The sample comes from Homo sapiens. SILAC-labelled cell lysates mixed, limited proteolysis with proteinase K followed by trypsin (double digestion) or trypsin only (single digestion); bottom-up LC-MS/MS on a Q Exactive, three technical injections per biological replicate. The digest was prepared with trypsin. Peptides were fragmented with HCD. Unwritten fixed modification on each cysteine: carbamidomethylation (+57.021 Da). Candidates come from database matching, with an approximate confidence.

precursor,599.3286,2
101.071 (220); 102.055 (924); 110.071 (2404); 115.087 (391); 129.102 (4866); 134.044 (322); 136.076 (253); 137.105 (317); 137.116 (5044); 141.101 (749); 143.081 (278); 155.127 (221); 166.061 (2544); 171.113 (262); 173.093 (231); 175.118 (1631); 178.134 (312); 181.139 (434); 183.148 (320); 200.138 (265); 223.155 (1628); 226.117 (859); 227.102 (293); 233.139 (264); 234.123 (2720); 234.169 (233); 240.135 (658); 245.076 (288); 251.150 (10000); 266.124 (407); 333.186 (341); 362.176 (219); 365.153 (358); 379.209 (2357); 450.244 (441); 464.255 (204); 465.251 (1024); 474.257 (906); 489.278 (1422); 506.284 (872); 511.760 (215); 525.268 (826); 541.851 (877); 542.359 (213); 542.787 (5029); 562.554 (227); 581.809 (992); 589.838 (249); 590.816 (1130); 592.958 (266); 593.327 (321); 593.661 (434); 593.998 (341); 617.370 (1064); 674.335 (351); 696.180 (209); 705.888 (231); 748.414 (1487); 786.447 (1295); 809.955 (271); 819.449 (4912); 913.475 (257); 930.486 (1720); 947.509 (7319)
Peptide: LHQAMKGVGTR
Confidence: 99%
Monoisotopic mass: 1196.6448 Da
Precursor mass error: -1.8 ppm
Matched intensity: 59%
Backbone bonds with an ion: 8 of 10
Protein match: Annexin A1 (ANXA1, P04083)
Peak assignments:
251.150 → b2
947.509 → y9
542.787 → y10^2
819.449 → y8
110.071 → imm. H
379.209 → b3
930.486 → y9-NH3
175.118 → y1
223.155 → a2
748.414 → y7
489.278 → y5
590.816 → precursor-NH3^2
617.370 → y6
465.251 → y9-H2O^2
474.257 → y9^2
450.244 → b4
266.124 → int(HQ)
333.186 → y3
233.139 → b2-H2O
101.071 → imm. Q